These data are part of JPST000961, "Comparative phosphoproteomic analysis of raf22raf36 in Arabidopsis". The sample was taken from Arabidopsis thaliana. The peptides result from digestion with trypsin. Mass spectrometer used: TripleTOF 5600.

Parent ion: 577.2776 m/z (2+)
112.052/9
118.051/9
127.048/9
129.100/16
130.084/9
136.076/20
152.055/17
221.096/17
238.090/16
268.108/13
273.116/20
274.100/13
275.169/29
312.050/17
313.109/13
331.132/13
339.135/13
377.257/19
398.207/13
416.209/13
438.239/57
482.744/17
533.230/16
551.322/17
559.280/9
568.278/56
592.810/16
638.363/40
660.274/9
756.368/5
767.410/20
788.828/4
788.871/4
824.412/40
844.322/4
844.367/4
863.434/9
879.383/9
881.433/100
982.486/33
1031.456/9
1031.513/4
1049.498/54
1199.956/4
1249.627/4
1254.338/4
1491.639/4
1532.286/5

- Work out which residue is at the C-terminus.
  Lysine [K].

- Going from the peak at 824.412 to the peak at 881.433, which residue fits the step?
  Spacing 57.021 -> glycine (G), residue mass 57.021.

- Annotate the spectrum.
  130.084 -> y1-NH3+, 136.076 -> imm. Y, 273.116 -> b3+, 275.169 -> y3+, 313.109 -> b4-NH3+, 438.239 -> y4+, 482.744 -> y10-H2O++, 551.322 -> y5+, 568.278 -> precursor-H2O++, 638.363 -> y6+, 824.412 -> y8+, 863.434 -> y9-H2O+, 879.383 -> b9+, 881.433 -> y9+, 982.486 -> y10+

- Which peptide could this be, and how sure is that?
  NGTGGESIYGAK (confident)

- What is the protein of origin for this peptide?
  Peptidyl-prolyl cis-trans isomerase CYP19-2 (CYP19-2, Q9SKQ0), residues 79 to 90 (other genes whose proteins hold it: 2).